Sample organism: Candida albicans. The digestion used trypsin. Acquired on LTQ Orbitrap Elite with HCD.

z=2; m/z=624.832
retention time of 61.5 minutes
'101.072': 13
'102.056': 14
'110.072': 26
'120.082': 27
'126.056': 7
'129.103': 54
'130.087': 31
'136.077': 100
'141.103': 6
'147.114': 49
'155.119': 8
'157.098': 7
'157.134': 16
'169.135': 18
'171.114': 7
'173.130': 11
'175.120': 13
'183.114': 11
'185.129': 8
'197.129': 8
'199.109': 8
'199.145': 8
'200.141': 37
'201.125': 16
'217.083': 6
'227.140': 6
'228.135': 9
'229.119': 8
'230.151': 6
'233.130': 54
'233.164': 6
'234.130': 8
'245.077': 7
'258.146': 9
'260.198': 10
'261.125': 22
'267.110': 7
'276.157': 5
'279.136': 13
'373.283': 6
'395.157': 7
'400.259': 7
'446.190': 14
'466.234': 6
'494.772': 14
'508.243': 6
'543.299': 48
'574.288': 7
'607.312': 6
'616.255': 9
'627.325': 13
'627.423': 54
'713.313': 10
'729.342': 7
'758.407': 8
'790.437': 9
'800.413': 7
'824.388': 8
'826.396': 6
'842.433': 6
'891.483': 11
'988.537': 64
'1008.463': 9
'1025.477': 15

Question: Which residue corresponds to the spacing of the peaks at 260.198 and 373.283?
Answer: Taking the difference yields 113.085, in agreement with leucine or isoleucine (L/I), residue mass 113.084.

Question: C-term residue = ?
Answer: Lysine, symbol K.

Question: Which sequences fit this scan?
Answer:
* YPPTSTNDLIK (confidence 99%)

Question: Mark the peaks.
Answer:
  147.114 y1
  260.198 y2
  373.283 y3
  790.437 y7
  891.483 y8
  988.537 y9
  494.772 y9^2
  543.299 y10^2
  261.125 b2
  129.103 y1-H2O
  130.087 y1-NH3
  233.130 a2
  171.114 internal PT-CO
  199.109 internal PT
  201.125 internal DL-CO
  229.119 internal DL
  136.077 Y immonium

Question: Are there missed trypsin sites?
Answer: There are none.

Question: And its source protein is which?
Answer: Small ribosomal subunit protein mS23 (RSM25, Q5AQ57), residues 36 to 46.

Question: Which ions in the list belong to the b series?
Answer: b2.

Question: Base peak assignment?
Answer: Peak m/z 136.077 -> Y immonium: the immonium ion of tyrosine.